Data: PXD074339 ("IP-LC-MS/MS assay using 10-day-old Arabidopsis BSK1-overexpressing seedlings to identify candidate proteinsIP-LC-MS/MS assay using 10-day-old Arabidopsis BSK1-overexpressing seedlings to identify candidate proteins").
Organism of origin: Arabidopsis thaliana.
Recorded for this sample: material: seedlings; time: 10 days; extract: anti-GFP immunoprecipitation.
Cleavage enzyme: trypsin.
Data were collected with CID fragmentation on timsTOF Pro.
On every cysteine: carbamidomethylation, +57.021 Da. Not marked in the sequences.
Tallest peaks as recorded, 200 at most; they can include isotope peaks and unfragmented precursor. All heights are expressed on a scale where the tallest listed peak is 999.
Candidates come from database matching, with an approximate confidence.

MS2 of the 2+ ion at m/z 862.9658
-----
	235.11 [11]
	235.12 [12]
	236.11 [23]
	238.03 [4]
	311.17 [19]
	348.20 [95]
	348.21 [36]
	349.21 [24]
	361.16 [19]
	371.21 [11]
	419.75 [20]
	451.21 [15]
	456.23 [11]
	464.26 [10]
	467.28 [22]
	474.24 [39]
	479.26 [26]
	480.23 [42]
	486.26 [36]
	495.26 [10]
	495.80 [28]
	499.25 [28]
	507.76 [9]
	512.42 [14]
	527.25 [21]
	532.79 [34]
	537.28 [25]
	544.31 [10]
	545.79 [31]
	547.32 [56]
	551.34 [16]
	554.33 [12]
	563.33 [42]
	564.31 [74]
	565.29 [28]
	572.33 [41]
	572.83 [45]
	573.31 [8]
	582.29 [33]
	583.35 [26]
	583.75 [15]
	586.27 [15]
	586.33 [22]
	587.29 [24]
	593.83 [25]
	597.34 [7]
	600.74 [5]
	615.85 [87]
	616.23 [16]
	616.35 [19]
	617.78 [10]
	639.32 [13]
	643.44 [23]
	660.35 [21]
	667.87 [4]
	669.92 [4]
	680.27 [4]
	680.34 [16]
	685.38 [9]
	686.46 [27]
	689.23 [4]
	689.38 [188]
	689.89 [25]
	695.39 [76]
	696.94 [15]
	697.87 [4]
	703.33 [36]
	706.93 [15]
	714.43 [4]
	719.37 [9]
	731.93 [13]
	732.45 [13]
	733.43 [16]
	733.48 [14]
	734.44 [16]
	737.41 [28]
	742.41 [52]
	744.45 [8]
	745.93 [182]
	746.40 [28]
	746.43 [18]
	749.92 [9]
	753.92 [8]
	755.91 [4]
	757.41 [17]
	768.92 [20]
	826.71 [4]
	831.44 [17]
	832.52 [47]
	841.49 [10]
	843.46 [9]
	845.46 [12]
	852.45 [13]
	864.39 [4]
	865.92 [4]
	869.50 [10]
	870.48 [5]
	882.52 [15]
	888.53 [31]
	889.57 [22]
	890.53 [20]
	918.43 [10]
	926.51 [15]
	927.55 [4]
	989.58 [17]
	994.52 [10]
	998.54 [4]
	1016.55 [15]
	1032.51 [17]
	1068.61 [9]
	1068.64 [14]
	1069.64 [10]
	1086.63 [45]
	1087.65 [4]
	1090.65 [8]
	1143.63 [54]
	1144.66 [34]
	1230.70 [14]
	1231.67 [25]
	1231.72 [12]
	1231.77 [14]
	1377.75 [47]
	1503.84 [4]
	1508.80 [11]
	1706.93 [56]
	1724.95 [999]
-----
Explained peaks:
1724.95 → precursor
689.38 → y14(2+)
745.93 → y15(2+)
348.20 → b3
615.85 → y13(2+)
547.32 → y5
1143.63 → y12
1377.75 → y14
572.83 → y12(2+)+i
1086.63 → y11
563.33 → y12-H2O(2+)
572.33 → y12(2+)
582.29 → b5
888.53 → y9
737.41 → y15-NH3(2+)
689.89 → y14(2+)+i
616.35 → y13(2+)+i
746.43 → y15(2+)+i
989.58 → y10
1032.51 → b11-H2O
1230.70 → y13
639.32 → b6
235.11 → b2
495.26 → b4
1068.61 → y11-H2O
714.43 → y7-H2O
697.87 → b14(2+)
Candidate: SFIFSGPTGVGKSELAK
ID confidence: very likely
Modifications: none
Chemical formula: C79H125N19O24
Calculated mass: 1723.9145 Da
Error: +1.5 ppm
Share of listed intensity explained: 54%
Precursor neutral mass: 1723.917 Da
Order not shown by the fragments: S1-F2, G9-K12, S13-E14, L15-K17